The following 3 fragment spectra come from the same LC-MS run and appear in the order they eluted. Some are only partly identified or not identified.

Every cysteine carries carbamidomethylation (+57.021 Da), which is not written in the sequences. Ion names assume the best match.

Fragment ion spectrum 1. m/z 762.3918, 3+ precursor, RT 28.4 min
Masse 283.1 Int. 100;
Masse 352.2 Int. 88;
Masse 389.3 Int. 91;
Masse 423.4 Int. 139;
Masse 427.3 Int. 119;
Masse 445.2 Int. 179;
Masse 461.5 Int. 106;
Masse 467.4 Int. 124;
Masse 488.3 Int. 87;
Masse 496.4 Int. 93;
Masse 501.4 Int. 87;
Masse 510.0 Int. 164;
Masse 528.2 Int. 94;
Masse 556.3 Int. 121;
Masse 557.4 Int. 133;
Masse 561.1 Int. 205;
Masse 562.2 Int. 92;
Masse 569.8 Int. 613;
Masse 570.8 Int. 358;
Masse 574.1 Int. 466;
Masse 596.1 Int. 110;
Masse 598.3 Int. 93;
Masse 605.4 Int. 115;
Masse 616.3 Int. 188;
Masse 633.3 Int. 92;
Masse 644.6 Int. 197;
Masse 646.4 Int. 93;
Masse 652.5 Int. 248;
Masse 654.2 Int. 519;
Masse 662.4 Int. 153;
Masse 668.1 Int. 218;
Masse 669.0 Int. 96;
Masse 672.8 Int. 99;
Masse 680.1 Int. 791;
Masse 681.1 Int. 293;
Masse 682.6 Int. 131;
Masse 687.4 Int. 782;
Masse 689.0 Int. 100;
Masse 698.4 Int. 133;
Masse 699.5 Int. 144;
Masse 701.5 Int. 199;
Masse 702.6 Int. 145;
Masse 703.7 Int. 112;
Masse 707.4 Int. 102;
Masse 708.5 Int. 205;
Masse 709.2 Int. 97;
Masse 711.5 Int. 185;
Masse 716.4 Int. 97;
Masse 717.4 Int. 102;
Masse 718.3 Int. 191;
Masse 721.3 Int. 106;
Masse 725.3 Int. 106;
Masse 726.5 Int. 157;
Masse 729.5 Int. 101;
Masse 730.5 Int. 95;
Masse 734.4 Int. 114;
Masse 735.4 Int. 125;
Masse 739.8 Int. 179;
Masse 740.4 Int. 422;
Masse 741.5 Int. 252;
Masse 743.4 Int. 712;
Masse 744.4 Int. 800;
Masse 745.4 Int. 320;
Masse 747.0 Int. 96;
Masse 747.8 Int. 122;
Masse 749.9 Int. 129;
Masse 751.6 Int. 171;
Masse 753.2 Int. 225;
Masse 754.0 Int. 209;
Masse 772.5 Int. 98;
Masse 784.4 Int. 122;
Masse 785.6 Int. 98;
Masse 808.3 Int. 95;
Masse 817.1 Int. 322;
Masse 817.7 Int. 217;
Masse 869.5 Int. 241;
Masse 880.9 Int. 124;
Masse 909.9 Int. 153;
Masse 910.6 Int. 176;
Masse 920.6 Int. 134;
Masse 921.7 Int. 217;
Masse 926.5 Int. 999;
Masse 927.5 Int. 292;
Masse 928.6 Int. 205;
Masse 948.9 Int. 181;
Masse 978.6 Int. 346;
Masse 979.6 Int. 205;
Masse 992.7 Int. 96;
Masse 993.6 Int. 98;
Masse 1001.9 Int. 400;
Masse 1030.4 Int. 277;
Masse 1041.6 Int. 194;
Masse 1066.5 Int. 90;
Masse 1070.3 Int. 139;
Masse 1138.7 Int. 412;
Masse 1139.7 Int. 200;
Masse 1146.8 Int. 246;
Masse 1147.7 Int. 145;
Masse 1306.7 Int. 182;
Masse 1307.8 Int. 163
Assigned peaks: y8 at 701.5 | y9 at 772.5 | y10 at 869.5 | y11 at 926.5 | y12 at 1041.6 | y13 at 1138.7 | y13 2+ at 569.8 | y14 2+ at 605.4 | y15 at 1306.7 | y15 2+ at 654.2 | y16 2+ at 718.3 | y18 2+ at 817.1 | y22 2+ at 1001.9 | y23 2+ at 1030.4 | y23 3+ at 687.4 | y25 3+ at 743.4 | b6 at 467.4 | b11 at 978.6 | b13 at 1146.8 | b13 2+ at 574.1 | b15 2+ at 680.1 | b16 2+ at 708.5 | b21 2+ at 920.6 | y5-H2O at 427.3 | y6-NH3 at 556.3 | y11 13C at 927.5 | b11 13C at 979.6 | y13 13C at 1139.7 | b13 13C at 1147.7 | y15 13C at 1307.8
Candidate sequences: {"GPAGPSGKPTKPAPDGPAGAQGPSGK via the M+1 peak": "high, 99%"}

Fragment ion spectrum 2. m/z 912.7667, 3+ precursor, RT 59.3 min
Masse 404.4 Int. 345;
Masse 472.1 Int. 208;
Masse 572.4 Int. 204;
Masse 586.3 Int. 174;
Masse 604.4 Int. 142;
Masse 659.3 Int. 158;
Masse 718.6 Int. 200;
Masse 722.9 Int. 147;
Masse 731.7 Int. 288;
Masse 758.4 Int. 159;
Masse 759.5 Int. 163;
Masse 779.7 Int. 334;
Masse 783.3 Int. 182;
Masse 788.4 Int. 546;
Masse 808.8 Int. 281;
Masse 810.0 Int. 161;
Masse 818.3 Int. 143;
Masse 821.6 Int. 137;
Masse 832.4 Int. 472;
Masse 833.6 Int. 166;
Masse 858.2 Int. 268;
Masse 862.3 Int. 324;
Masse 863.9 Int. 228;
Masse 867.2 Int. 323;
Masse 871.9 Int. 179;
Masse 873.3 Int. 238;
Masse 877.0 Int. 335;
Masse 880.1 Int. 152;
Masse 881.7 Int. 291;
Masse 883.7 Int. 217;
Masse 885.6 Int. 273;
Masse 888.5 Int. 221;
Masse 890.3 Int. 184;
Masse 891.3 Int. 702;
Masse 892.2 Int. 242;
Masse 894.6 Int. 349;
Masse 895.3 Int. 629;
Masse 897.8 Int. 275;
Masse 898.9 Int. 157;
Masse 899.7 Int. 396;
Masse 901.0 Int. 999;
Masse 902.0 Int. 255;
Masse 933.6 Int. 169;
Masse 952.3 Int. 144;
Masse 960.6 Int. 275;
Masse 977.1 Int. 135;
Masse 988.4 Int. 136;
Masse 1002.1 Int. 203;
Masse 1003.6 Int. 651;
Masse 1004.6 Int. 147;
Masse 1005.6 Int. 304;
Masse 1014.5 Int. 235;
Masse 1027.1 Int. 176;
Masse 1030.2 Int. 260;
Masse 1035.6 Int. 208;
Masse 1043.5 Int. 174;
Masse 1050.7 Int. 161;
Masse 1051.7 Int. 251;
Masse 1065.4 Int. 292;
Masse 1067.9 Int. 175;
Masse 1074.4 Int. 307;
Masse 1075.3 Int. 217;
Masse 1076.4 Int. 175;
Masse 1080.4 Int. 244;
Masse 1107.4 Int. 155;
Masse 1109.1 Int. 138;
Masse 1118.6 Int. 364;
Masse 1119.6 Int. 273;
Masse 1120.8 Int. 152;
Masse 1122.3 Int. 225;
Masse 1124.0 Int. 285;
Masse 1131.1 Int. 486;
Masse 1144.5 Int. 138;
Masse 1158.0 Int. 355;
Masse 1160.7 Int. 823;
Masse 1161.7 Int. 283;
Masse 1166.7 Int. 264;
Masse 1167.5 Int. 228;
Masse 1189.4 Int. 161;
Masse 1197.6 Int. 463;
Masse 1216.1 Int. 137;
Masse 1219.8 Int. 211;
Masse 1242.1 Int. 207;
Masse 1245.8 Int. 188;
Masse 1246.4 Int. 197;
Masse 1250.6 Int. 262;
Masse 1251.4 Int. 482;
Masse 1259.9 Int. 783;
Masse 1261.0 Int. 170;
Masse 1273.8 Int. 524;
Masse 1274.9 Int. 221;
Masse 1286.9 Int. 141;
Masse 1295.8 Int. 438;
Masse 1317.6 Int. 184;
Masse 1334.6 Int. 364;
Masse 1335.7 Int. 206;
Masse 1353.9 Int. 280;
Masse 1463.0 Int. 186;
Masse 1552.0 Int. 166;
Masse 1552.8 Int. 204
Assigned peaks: y3 at 404.4 | y5 at 604.4 | y6 at 718.6 | y9 at 1003.6 | y10 at 1118.6 | y11 at 1219.8 | y12 at 1334.6 | y14 2+ at 788.4 | y16 2+ at 888.5 | y19 2+ at 1074.4 | y21 2+ at 1197.6 | b9 at 960.6 | b11 at 1160.7 | b12 at 1273.8 | b16 2+ at 867.2 | b17 2+ at 895.3 | b21 2+ at 1131.1 | b22 2+ at 1166.7 | b23 2+ at 1259.9 | b10-H2O at 1043.5 | y7 or b8 at 832.4 | y9 13C at 1004.6 | y10 13C at 1119.6 | b11 13C at 1161.7 | b12 13C at 1274.9 | y12 13C at 1335.7
Candidate sequences: {"GDVAFVKDQTVIQN[Deamidated]TDGNNNEAWAK via the M+1 peak": "very low, 35%", "GDVAFVKDQ[Deamidated]TVIQN[Deamidated]TDGNNNEAWAK": "very low, 20%", "GDVAFVKDQTVIQ[Deamidated]N[Deamidated]TDGNNNEAWAK": "very low, 10%"}

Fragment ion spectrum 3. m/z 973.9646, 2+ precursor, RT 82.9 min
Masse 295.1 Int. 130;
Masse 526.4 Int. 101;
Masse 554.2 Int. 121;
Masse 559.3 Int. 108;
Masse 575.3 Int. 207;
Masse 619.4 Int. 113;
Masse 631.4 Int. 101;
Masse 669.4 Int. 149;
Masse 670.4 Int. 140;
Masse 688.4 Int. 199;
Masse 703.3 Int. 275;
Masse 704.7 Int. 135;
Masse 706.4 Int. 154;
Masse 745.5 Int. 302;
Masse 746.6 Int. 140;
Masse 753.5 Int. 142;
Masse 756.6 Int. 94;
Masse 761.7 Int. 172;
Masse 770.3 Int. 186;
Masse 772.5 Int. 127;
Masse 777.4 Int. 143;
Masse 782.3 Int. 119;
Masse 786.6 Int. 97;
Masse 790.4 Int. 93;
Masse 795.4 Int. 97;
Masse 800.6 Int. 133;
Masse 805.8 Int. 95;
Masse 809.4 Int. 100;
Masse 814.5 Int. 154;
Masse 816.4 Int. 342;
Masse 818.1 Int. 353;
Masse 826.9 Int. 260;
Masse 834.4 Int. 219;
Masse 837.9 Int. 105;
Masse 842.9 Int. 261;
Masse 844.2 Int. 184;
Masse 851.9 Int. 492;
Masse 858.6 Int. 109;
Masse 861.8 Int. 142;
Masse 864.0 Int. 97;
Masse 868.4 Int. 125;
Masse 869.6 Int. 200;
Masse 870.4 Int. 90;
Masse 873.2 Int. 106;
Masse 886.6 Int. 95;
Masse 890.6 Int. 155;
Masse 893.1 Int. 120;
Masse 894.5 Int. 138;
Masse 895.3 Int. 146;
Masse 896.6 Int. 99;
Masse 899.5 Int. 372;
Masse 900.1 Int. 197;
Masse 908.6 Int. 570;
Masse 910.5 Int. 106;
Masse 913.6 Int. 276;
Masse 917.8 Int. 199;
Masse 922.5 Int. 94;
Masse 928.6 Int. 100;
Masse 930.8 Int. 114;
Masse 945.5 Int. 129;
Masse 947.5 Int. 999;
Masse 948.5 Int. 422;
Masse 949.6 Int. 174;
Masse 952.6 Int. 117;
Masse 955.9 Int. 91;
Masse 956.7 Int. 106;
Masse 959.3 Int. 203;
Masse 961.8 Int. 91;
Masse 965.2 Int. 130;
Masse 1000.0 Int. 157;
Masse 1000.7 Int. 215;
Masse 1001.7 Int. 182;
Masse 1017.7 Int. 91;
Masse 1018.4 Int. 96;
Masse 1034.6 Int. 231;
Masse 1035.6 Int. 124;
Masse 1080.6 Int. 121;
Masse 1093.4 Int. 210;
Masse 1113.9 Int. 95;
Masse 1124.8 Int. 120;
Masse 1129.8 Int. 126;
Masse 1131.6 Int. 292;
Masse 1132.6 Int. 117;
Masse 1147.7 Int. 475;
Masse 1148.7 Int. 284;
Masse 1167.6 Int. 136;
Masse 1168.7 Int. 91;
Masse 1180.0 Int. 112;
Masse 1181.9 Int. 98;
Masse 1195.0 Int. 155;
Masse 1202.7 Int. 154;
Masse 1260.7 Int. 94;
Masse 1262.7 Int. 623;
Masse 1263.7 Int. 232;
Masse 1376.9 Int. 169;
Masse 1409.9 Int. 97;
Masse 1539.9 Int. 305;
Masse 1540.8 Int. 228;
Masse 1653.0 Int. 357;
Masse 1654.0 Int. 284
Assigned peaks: y7 at 800.6 | y8 at 913.6 | y9 at 1000.7 | y10 at 1131.6 | y11 at 1202.7 | y16 2+ at 851.9 | b5 at 559.3 | b7 at 745.5 | b8 at 816.4 | b9 at 947.5 | b10 at 1034.6 | b11 at 1147.7 | b12 at 1262.7 | b15 at 1539.9 | b16 at 1653.0 | b17 2+ or y17-H2O 2+ at 908.6 | precursor-H2O 2+ at 965.2 | b7 13C at 746.6 | b9 13C at 948.5 | b10 13C at 1035.6 | y10 13C at 1132.6 | b11 13C at 1148.7 | b12 13C at 1263.7 | b15 13C at 1540.8 | b16 13C at 1654.0
Candidate sequences: {"IMKGEADAMSLDGGYLYI": "high, 99%"}

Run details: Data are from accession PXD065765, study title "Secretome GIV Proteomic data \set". Sample from Grouper iridovirus. Conditions of this sample: strain: grouper kidney (GK) cell line; material: culture supernatant (secretome); treatment: Grouper iridovirus infection; dose: MOI 0.1; time: 24 hours post infection; extract: 0.1 µm filtered, 3 kDa concentrated supernatant proteins. Protein cleavage by trypsin. Note that the data were acquired on LTQ Orbitrap Velos with CID fragmentation. Fragment tolerance: 0.5 m/z.